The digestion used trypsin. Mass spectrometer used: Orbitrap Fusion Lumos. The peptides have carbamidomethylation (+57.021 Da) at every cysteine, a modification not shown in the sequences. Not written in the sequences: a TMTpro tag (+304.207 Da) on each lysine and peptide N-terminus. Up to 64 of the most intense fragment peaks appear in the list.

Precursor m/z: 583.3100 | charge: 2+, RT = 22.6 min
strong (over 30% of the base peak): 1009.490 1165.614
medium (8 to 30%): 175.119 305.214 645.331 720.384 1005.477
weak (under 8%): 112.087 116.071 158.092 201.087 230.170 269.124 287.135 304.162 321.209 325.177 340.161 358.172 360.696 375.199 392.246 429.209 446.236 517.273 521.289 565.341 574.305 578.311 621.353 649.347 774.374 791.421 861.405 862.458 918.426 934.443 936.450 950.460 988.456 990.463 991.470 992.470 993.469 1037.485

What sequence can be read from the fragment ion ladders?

Precursor m/z 583.3100 at 2+ works out to 1164.605 Da neutral mass.

y ladder, read from the C-terminal end, beginning with water plus a proton (19.018):
y1 175.119: +156.101 = R
y2 304.162: +129.043 = E
y3 375.199: +71.037 = A
y4 446.236: +71.037 = A
y5 517.273: +71.037 = A
y(n) 645.331: +128.058 = perhaps Q, or A + G (order unknown)
y(n) 774.374: +129.043 = E
MH+ - last y ion: 391.24 = S with the terminal +304.21

Series: b; read from: N-terminus; start: a proton (1.007):
b1 392.246: +391.239 = S with the terminal +304.21
b2 521.289: +129.043 = E
b3 578.311: +57.022 = G
b4 649.347: +71.036 = A
b5 720.384: +71.037 = A
b6 791.421: +71.037 = A
b7 862.458: +71.037 = A
(MH+ - H2O) less the final b ion: 285.14 = perhaps E + R, or V + W (order unknown)

The matched peptide reads SEGAAAAER and has a calculated mass of 1164.606 Da.

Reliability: very strong
Marked peaks: R-NH3 immonium = 112.087, y1-NH3 = 158.092, y1 = 175.119, y2-NH3 = 287.135, y2 = 304.162, tag ion = 305.214, y3-NH3 = 358.172, y3 = 375.199, b1 = 392.246, y4-NH3 = 429.209, y4 = 446.236, y5 = 517.273, b2 = 521.289, precursor-H2O^2+ = 574.305, b3 = 578.311, a4 = 621.353, y7 = 645.331, b4 = 649.347, b5 = 720.384, y8 = 774.374, b6 = 791.421, b7 = 862.458, precursor = 1165.614